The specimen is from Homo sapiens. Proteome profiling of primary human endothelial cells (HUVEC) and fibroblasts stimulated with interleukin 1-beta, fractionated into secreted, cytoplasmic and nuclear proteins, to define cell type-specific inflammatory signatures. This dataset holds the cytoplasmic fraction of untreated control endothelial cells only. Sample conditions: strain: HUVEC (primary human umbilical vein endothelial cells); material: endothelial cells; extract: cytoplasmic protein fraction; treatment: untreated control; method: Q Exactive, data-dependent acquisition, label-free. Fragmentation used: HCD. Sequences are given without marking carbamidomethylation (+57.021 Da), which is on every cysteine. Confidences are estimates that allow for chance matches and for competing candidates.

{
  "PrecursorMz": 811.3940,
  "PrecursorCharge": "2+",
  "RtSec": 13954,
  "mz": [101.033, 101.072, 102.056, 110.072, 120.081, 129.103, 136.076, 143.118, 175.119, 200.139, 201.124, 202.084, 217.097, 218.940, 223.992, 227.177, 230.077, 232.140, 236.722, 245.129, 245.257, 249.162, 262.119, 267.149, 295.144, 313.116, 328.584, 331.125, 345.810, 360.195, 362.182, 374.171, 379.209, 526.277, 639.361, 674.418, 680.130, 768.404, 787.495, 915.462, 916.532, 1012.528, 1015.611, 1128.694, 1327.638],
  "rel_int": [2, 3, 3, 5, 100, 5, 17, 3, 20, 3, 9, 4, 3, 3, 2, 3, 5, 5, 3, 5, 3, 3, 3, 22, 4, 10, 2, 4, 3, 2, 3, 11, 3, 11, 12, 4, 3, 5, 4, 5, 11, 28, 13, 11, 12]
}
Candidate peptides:
* FFGGSNPFEIFFGR | near certain, 99%
Modified residues: none
Elemental formula: C80H104N18O19
Intensity explained: 63%
Taxon: Homo sapiens
Observed mass: 1620.773 Da
What each peak is: Imm-F 120.081 | y8+ 1012.528 | a2+ 267.149 | y1+ 175.119 | y5+ 639.361 | y12+ 1327.638 | internal PFE 374.171 | y4+ 526.277 | internal PF 245.129 | y6+ 768.404 | y2+ 232.140 | internal SN 202.084 | b2+ 295.144 | y3-NH3+ 362.182 | internal FGG 262.119 | y3+ 379.209 | Imm-E 102.056